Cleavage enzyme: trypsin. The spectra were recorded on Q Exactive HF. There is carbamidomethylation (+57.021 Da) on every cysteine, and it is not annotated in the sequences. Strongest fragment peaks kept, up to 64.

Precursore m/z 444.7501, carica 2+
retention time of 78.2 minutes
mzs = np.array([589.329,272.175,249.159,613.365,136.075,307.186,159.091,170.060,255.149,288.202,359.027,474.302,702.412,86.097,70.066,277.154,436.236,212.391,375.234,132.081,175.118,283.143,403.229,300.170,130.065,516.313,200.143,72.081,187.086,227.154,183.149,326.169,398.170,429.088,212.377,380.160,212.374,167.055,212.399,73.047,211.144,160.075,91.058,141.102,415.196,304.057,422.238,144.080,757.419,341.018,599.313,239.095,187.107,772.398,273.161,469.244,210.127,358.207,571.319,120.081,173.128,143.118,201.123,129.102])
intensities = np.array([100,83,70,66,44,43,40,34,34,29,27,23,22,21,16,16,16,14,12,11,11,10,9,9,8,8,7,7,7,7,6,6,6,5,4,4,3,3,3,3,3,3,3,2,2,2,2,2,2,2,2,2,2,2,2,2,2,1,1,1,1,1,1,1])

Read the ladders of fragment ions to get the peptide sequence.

The precursor ion (m/z 444.7501, charge 2+) has a neutral mass of 887.486 Da.

With water plus a proton (19.018) as the starting point, the y ladder from the C-terminus reads:
y1 175.118: +156.100 = R
y2 288.202: +113.084 = L/I
y3 375.234: +87.032 = S
y4 474.302: +99.068 = V
y5 589.329: +115.027 = D
y6 702.412: +113.083 = L/I
MH+ exceeds the last y ion by 186.08, corresponding to W

The b ladder begins at 1.007 (a proton) and is read from the N-terminus:
b2 300.170: +299.163 = possibly L/I + W
b3 415.196: +115.026 = D

Spectrum assigned to WIDVSLR (calc. 887.487 Da). The mass differences alone cannot distinguish L from I.

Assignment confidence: 99%
Ions assigned: V immonium = 72.081, L/I immonium = 86.097, W immonium = 159.091, internal SL-CO = 173.128, y1 = 175.118, internal VS = 187.107, internal SL = 201.123, a2 = 272.175, y2 = 288.202, b2 = 300.170, y3-NH3 = 358.207, y3 = 375.234, b3 = 415.196, precursor-NH3++ = 436.236, y4 = 474.302, y5-H2O = 571.319, y5 = 589.329, y6 = 702.412